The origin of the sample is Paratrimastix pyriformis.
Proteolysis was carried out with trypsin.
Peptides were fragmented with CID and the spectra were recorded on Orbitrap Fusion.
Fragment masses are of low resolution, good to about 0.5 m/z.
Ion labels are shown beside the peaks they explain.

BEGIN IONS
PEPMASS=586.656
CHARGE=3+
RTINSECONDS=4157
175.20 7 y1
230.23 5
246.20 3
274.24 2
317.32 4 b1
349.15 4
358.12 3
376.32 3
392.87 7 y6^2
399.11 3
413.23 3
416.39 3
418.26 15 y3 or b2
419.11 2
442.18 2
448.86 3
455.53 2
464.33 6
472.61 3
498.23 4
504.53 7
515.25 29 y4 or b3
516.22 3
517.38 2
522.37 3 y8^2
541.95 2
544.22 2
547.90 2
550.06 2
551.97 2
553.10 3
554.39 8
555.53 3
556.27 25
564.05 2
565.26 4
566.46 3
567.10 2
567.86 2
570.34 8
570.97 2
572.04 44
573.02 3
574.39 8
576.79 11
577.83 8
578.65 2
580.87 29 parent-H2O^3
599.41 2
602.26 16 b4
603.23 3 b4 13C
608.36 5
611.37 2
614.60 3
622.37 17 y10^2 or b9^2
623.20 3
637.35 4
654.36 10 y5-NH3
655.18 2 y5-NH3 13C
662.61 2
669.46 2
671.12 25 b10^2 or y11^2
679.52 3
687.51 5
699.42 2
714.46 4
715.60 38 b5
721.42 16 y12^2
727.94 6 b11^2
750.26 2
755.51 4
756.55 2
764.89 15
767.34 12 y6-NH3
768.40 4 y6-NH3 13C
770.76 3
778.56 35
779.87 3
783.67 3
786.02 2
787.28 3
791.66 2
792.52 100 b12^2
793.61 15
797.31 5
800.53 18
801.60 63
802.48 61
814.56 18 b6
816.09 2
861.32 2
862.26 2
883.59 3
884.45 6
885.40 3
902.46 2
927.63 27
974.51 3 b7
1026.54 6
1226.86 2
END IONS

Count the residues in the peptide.
13 residues.

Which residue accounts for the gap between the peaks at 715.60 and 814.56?
Gap 98.96: valine (V), residue mass 99.07.

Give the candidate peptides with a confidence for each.
(tmt)-STPSLVC(cam)IRPNER (prob. 99%)

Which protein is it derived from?
Heat shock 70 kDa protein 14 (PAPYR_6858, A0ABQ8UEE5), residues 39 to 51.

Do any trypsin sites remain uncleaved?
Zero.

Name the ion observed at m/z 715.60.
Peak at m/z 715.60, assigned b5: the first 5 residues (STPSL), charge 1+.